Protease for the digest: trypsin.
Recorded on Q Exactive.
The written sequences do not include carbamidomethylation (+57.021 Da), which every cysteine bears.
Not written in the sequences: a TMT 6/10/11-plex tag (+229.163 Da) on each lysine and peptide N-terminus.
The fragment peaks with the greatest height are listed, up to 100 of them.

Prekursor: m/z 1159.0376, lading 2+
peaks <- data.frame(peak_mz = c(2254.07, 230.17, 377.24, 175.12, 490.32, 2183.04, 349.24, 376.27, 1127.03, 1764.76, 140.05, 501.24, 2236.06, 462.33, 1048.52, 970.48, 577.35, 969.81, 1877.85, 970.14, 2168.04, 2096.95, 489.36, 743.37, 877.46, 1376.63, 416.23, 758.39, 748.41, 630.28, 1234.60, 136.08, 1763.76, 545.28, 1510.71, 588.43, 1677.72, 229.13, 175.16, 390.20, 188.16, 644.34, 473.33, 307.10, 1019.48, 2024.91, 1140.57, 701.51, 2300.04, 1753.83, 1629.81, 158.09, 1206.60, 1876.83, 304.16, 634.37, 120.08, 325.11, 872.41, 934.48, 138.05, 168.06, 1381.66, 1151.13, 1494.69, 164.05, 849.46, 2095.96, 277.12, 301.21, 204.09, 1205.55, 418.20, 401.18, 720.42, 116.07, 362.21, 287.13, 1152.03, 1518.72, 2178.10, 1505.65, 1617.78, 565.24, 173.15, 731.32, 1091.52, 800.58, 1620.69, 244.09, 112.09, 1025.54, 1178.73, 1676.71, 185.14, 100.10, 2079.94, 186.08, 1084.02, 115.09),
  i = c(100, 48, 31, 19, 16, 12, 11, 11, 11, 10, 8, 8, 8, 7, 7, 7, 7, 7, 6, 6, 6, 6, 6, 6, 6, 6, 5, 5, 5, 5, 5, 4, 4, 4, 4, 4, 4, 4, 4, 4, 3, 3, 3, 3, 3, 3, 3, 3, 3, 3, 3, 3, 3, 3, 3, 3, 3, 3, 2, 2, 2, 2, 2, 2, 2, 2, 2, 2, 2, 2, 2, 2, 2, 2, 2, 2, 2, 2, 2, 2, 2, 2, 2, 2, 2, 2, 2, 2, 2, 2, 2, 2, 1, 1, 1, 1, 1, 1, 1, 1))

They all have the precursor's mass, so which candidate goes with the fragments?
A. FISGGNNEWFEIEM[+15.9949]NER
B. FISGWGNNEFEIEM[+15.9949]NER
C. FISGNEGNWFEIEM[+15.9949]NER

C.

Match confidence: 0.99
Fragment assignments:
tag ion	230.17
b1	377.24
y1	175.12
b2	490.32
a1	349.24
precursor-CH4SO++	1127.03
y4-CH4SO	501.24
a2	462.33
b8	1048.52
b3	577.35
y6-CH4SO	743.37
b6	877.46
b5	748.41
y5-CH4SO	630.28
b9	1234.60
y15-CH4SO	1763.76
b11	1510.71
internal-FEI	390.20
y8-CH4SO	1019.48
y1-NH3	158.09
a9	1206.60
y16-CH4SO	1876.83
y2	304.16
b4	634.37
immonium F	120.08
y7-CH4SO	872.41
b7	934.48
b10	1381.66
a6	849.46
y9-CH4SO	1205.55
y3	418.20
y3-NH3	401.18
a5	720.42
y2-NH3	287.13
y12-CH4SO	1505.65
y4	565.24
immonium R-NH3	112.09